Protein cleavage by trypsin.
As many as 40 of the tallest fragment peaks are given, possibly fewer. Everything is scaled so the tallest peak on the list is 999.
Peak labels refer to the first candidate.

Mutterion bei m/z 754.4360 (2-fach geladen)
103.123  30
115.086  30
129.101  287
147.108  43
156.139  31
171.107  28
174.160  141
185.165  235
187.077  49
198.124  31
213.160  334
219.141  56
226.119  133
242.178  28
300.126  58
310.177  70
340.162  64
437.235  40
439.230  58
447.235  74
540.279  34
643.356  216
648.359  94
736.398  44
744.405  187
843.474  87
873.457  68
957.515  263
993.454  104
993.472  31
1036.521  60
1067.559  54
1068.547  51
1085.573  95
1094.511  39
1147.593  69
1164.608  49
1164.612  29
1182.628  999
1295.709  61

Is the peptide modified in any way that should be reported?
No, nothing to report.

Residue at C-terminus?
Lysine (K)

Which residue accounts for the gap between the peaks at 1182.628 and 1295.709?
The residue matching the gap of 113.081 is leucine or isoleucine (L/I), residue mass 113.084.

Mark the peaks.
1182.628: y10, 213.160: b2, 129.101: y1-H2O, 957.515: y8, 185.165: a2, 643.356: y5, 744.405: y6, 226.119: int(PQ), 1085.573: y9, 648.359: y11++, 843.474: y7, 447.235: y3, 310.177: y2, 340.162: int(PQN), 1295.709: y11, 439.230: int(PQNV), 1067.559: y9-H2O, 1068.547: y9-NH3, 540.279: int(PQNVT), 198.124: int(PQ-CO), 1164.612: y10-H2O

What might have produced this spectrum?
- VILPQNVTPVHYK, 99%

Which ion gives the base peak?
The peak at m/z 1182.628 is the ion y10, which here means the last 10 residues (PQNVTPVHYK), charge 1+.

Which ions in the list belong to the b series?
b2.

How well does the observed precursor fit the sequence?
From the calculated m/z, 754.4352, an error of +1.1 ppm follows.